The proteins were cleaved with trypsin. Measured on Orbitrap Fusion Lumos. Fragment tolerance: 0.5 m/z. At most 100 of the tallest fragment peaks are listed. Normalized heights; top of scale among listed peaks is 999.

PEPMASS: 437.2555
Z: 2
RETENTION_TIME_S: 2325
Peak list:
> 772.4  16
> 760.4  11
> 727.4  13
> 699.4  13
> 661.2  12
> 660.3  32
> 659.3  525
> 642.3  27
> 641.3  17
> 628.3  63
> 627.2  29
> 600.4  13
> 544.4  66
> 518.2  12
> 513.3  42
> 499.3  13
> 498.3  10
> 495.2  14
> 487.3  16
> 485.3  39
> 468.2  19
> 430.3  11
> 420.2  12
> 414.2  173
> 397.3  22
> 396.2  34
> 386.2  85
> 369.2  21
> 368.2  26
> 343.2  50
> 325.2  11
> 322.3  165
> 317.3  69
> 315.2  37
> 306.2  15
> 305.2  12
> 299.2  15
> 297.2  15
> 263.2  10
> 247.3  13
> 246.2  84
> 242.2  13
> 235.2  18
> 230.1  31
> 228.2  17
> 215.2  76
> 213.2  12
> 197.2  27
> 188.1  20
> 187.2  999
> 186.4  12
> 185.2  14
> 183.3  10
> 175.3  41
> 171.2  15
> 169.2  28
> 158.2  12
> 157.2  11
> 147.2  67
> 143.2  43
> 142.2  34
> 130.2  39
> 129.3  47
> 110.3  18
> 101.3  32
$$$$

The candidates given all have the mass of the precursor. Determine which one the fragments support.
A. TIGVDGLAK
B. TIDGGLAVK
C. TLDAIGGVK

B

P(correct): 99%
Peak labels: y1+ (147.2) | y2+ (246.2) | y3+ (317.3) | y6+ (544.4) | y7+ (659.3) | b2+ (215.2) | b7+ (628.3) | y7-NH3+ (642.3) | b2-H2O+ (197.2) | a2+ (187.2) | y7+ M+1 (660.3)